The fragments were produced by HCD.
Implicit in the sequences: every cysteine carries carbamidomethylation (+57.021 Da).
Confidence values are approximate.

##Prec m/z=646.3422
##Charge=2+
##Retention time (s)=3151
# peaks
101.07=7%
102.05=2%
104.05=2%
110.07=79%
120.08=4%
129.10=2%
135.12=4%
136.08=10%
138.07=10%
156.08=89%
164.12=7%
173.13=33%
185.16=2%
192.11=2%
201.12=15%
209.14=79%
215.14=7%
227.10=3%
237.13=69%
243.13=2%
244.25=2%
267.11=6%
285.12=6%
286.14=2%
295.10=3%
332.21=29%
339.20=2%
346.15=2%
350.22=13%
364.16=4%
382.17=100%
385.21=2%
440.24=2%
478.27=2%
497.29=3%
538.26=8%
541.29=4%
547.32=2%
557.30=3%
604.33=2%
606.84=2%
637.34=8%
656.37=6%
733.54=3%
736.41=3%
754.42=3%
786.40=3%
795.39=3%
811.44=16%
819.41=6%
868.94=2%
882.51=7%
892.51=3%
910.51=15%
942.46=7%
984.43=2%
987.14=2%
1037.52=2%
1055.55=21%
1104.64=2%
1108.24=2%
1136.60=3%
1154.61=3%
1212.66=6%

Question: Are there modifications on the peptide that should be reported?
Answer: No, none.

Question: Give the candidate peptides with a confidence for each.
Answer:
1. HVLFGTVGVPEH, probability 99%

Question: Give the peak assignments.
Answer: 382.17 (y3) | 156.08 (y1) | 110.07 (imm H) | 209.14 (a2) | 237.13 (b2) | 173.13 (TV-CO internal) | 332.21 (b3-H2O) | 1055.55 (y10) | 811.44 (b8) | 201.12 (TV internal) | 910.51 (b9) | 350.22 (b3) | 138.07 (y1-H2O) | 538.26 (y5) | 637.34 (y6) | 942.46 (y9) | 285.12 (y2) | 267.11 (y2-H2O) | 364.16 (y3-H2O) | 120.08 (imm F) | 795.39 (y8) | 892.51 (b9-H2O) | 497.29 (b4) | 736.41 (b7-H2O) | 754.42 (b7) | 1154.61 (y11) | 227.10 (PE internal) | 1136.60 (b11) | 1037.52 (y10-H2O) | 102.05 (imm E)

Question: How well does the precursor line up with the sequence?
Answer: Theoretical m/z 646.3433; mass error -1.7 ppm.